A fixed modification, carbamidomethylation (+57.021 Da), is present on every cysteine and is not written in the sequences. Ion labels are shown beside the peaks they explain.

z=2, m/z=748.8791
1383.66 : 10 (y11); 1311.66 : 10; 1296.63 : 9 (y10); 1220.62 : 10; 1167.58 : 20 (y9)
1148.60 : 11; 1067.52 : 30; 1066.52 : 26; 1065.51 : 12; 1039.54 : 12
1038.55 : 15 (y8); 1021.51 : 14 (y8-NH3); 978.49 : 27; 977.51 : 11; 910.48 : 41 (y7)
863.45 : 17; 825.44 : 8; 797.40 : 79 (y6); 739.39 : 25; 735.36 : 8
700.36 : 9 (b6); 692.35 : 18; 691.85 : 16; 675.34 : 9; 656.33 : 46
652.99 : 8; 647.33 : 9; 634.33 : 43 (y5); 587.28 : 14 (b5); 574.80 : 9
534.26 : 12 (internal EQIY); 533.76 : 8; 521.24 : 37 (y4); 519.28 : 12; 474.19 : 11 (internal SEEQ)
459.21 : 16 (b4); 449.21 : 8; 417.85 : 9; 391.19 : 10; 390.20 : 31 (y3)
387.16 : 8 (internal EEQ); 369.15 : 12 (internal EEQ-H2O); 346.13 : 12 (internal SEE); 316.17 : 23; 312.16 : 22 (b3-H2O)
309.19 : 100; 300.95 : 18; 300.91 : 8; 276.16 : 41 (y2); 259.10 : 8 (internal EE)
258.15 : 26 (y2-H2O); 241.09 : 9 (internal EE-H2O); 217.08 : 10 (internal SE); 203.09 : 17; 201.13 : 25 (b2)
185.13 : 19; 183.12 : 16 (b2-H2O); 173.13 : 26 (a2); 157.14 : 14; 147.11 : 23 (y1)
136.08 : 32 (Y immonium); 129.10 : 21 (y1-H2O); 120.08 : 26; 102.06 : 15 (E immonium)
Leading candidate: LSEEQIYIMNEK
Certainty: 0.99
Mods: none
Mass error: +13.9 ppm
Cleavages seen: 11 of 11
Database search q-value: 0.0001
Species: Carnobacterium divergens
Observed mass: 1495.744 Da

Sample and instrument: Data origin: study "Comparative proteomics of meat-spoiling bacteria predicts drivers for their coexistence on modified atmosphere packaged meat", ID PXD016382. Conditions of this sample: material: bacterial cells; medium: meat simulation medium; time: exponential growth phase. The peptides come from proteins digested with trypsin. Data were collected with HCD fragmentation on Q Exactive HF-X.